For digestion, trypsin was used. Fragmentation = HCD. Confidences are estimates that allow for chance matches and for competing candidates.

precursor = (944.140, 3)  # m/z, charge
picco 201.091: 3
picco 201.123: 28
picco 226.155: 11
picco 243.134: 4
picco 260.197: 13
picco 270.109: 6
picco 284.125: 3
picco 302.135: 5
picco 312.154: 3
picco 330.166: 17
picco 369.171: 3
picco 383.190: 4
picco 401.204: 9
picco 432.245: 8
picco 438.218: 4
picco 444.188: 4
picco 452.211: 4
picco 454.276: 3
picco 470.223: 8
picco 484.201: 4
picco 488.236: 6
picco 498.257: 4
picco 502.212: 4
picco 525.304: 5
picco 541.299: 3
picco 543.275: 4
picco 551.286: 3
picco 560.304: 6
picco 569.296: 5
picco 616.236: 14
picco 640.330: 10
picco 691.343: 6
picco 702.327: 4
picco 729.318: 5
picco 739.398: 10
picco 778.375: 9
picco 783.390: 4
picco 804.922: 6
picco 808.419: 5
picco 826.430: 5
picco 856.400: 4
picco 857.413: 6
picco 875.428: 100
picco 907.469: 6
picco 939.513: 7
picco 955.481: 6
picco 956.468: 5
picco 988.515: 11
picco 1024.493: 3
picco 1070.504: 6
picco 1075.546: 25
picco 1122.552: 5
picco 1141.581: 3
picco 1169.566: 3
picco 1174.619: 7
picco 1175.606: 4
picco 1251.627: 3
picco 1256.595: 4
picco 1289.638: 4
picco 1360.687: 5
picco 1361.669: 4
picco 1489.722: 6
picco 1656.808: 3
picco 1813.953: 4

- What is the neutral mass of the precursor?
  2829.398 Da, the result of (m/z minus 1.00728) times 3.

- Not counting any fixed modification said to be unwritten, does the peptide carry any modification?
  No, there is none to report.

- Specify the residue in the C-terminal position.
  K (lysine).

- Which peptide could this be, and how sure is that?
  SIEASVDVSEPKVEADVSLPSMQGDLK
Confidence: high, 99%
Not ruled out: none

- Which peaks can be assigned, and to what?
  * 875.428 = y_8
* 201.123 = b_2
* 1075.546 = y_10
* 330.166 = b_3
* 616.236 = internal PSMQGD
* 260.197 = y_2
* 226.155 = internal PK
* 988.515 = y_9
* 640.330 = internal PKVEAD
* 778.375 = y_7
* 401.204 = b_4
* 432.245 = y_4
* 470.223 = b_5-H2O
* 1174.619 = y_11
* 1489.722 = y_14
* 857.413 = y_8-H2O
* 691.343 = y_6
* 907.469 = y_17 2+
* 560.304 = y_5
* 488.236 = b_5
* 569.296 = b_6-H2O
* 525.304 = internal PKVEA
* 302.135 = internal SVD
* 1360.687 = y_13
* 1122.552 = y_21 2+
* 438.218 = y_8 2+
* 702.327 = b_7
* 1289.638 = y_12
* 1813.953 = y_17
* 543.275 = y_5-NH3
* 444.188 = internal PSMQ
* 783.390 = b_8-H2O
* 383.190 = b_4-H2O
* 243.134 = internal IE
* 284.125 = internal SVD-H2O
* 1656.808 = b_16
* 312.154 = b_3-H2O